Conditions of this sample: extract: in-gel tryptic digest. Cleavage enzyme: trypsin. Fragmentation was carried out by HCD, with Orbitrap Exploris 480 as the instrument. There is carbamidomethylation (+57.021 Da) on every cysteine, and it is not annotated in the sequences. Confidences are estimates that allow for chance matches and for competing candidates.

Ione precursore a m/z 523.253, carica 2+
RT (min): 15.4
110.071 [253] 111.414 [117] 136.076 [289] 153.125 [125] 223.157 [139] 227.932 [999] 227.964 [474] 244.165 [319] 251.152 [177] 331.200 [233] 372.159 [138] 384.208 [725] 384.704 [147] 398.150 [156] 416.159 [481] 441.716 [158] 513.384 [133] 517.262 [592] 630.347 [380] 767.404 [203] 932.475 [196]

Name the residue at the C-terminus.
Lysine, i.e. K.

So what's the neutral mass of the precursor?
(m/z − 1.00728) × 2 = 1044.491 Da.

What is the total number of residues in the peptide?
Its length is 9 residues.

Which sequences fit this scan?
YDHLGESPK (very high)

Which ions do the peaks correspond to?
110.07	immonium H
136.08	immonium Y
223.16	int. HL-28
244.17	y2
251.15	int. HL
331.20	y3
384.21	y7^2
398.15	b3-18
416.16	b3
441.72	y8^2
517.26	y5
630.35	y6
767.40	y7

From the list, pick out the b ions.
b3.

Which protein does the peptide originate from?
NADH-ubiquinone oxidoreductase 75 kDa subunit, mitochondrial (GW7_17583, G5C5M0, Heterocephalus glaber), residues 442 to 450 (shared; other genes: 1).

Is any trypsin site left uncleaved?
Missed sites: 0.